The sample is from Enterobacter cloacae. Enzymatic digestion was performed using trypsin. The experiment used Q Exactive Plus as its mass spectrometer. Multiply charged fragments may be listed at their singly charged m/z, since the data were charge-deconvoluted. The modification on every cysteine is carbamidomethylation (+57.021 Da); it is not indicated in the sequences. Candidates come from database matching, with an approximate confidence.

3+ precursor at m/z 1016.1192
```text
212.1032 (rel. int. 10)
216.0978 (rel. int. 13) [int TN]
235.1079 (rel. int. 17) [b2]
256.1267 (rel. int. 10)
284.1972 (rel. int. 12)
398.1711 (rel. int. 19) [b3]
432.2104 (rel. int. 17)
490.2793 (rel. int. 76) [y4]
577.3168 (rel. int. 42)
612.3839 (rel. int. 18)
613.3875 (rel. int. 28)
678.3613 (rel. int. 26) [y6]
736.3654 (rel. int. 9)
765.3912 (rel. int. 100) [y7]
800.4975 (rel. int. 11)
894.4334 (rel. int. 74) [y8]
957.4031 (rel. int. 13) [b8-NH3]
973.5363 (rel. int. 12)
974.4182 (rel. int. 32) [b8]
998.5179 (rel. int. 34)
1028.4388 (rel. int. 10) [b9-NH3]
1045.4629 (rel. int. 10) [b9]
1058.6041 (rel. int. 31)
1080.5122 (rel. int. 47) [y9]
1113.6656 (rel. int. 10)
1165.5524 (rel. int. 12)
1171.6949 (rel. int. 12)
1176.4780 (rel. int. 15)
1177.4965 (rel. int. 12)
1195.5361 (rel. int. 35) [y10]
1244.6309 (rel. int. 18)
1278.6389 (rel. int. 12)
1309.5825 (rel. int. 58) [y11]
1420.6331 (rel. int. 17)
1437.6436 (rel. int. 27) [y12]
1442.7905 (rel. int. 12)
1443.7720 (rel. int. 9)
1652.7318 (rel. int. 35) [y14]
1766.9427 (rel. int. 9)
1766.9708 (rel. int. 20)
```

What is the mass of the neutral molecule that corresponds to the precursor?
Using (m/z − 1.00728) × 3, the mass is 3045.336 Da.

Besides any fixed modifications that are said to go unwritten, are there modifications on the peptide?
No, none.

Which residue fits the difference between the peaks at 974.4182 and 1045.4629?
That is a gap of 71.0447, so it matches alanine (A) (residue mass 71.0371).

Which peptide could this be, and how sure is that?
SFYFDTNVAYSVSQQNDWESTSPAFR (prob. 0.99)

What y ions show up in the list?
y4, y6, y7, y8, y9, y10, y11, y12 and y14.

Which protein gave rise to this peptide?
Maltoporin (lamB, A0AAW6NPT5), residues 83 to 108; the same sequence is also encoded elsewhere (other genes: 1).

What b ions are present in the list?
b2, b3, b8 and b9.

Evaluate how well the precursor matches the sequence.
m/z (calc) = 1016.1212; error = -1.9 ppm.